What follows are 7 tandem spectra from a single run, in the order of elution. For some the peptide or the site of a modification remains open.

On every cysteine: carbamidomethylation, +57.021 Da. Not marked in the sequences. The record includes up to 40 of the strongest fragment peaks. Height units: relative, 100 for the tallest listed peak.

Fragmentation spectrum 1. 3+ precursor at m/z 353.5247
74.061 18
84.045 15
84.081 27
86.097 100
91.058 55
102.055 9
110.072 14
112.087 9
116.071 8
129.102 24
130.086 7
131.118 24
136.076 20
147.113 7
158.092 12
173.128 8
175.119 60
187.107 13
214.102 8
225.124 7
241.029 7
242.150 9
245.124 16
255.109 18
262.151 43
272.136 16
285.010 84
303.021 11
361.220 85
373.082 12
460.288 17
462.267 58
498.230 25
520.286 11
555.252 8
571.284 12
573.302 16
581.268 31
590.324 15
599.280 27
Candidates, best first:
  DRPETVVSR | 0.99
Explained intensity: 43%; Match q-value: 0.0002; Protein's organism: Homo sapiens; Observed mass: 1057.552 Da
Peak assignments:
74.061,Imm-T
84.045,Imm-E-18
102.055,Imm-E
112.087,Imm-R-17
158.092,y1-17
175.119,y1
245.124,y2-17
255.109,b2-17
262.151,y2
272.136,b2
361.220,y3
460.288,y4
498.230,b4
571.284,a5
581.268,b5-18
599.280,b5

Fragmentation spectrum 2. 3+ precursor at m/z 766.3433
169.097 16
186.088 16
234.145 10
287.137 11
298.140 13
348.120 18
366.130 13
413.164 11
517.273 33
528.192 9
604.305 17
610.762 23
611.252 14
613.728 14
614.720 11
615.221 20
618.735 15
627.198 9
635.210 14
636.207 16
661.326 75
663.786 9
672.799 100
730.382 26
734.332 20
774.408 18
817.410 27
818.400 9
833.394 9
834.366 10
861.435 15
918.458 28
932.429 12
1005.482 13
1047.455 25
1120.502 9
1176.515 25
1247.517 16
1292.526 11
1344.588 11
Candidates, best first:
  GQTPNHNQQDGDSGSLGSPSASR | 0.90
Explained intensity: 35%; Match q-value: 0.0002; Protein's organism: Homo sapiens; Observed mass: 2296.008 Da
Peak assignments:
186.088,b2
287.137,b3
517.273,y5
604.305,y6
661.326,y7
774.408,y8
861.435,y9
918.458,y10
1005.482,y11
1047.455,y21-18^2+
1120.502,y12
1292.526,b12

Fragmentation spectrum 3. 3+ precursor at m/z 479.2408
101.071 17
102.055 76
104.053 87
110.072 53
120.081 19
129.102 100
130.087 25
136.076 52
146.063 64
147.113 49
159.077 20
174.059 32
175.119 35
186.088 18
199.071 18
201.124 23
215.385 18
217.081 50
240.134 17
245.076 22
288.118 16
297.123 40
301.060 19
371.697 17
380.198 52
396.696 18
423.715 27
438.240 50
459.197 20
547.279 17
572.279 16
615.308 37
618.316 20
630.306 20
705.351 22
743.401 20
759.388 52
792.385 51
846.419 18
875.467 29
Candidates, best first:
  QGQYLSPEEKEK | 0.90
Explained intensity: 38%; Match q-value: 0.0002; Protein's organism: Homo sapiens; Observed mass: 1434.701 Da
Peak assignments:
101.071,a1
102.055,Imm-E
129.102,y1-18
130.087,y1-17
136.076,Imm-Y
147.113,y1
186.088,b2
380.198,y6^2+
423.715,y7^2+
459.197,b4-18
572.279,b5-18
759.388,y6
846.419,y7
Looks chimeric with: DETGELSSADEKR (3+, m/z 479.56): y1 175.119, b2 245.076, y4 547.279, y5 618.316, y6 705.351, y7 792.385

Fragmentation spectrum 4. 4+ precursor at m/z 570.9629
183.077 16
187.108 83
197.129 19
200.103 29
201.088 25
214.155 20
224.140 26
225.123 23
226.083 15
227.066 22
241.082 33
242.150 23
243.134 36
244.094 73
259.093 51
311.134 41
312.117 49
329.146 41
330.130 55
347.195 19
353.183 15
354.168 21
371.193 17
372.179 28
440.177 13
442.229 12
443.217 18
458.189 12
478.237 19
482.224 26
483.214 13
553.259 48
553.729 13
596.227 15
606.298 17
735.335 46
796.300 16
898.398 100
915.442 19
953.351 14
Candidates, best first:
  DVECGEGHFCHDNQTCCR | 0.60
Observed mass: 2279.822 Da
Peak assignments:
187.108,a2
596.227,y4
796.300,y12^2+
953.351,y7

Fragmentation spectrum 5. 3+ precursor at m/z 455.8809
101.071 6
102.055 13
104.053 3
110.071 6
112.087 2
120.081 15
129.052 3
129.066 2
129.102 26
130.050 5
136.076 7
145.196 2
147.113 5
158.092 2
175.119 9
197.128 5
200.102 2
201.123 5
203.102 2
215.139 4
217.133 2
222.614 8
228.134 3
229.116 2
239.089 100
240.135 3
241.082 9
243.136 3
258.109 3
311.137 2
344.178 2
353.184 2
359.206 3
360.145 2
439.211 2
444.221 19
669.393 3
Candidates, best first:
  TEEASSGFLPGDR | 0.90
Explained intensity: 26%; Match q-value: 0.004; Protein's organism: Homo sapiens; Observed mass: 1364.621 Da
Peak assignments:
102.055,Imm-E
112.087,Imm-R-17
120.081,Imm-F
158.092,y1-17
175.119,y1
203.102,a2
222.614,y4^2+
344.178,y6-17^2+
360.145,b3
444.221,y4

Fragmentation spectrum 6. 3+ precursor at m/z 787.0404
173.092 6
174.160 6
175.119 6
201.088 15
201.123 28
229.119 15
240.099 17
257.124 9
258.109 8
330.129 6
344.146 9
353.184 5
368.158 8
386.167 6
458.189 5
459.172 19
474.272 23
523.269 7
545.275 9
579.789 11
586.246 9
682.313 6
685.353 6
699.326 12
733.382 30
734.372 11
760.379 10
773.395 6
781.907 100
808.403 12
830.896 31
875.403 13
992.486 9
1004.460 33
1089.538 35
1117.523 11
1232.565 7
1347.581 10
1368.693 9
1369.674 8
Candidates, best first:
  EAANEALARPRPHSDDYSTMK | 0.90
Explained intensity: 18%; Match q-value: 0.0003; Protein's organism: Homo sapiens; Observed mass: 2358.099 Da
Peak assignments:
173.092,a2
201.088,b2
368.158,b4-18
386.167,b4
586.246,b6
682.313,b7-17
699.326,b7
808.403,b15^2+
830.896,y14^2+

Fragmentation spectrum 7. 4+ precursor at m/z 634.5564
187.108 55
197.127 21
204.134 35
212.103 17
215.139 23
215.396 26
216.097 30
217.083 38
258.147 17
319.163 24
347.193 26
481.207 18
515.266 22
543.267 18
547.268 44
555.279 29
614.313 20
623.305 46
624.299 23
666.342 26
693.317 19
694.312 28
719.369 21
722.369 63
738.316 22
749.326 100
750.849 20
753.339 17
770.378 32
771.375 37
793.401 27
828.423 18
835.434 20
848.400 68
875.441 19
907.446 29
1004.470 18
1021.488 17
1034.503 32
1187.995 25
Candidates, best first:
  MPEANQLHLPNLNSQVDSPSSEK | 0.60
Observed mass: 2534.196 Da
Peak assignments:
258.147,y2-18
547.268,y5
623.305,b11^2+
694.312,y13-17^2+
749.326,y7
771.375,b14-18^2+
848.400,y8
1034.503,b9
Looks chimeric with: KDDPVTNLNNAFEVAEK (3+, m/z 635.32): y3 347.193, y6 722.369, y7 793.401, y8 907.446, y9 1021.488

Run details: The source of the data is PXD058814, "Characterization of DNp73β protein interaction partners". Origin (species): Homo sapiens. Co-IP eluted from Sepharose beads in SDS/DTT; reduction, alkylation, SP3 bead clean-up and overnight trypsin digestion; peptides separated on Ultimate 3000 nanoLC and analysed by data-dependent acquisition on Q Exactive instruments. Sample conditions: strain: Saos-2; material: cells; extract: co-immunoprecipitate. Protease used: trypsin. Mass spectrometer Q Exactive HF, fragmentation HCD.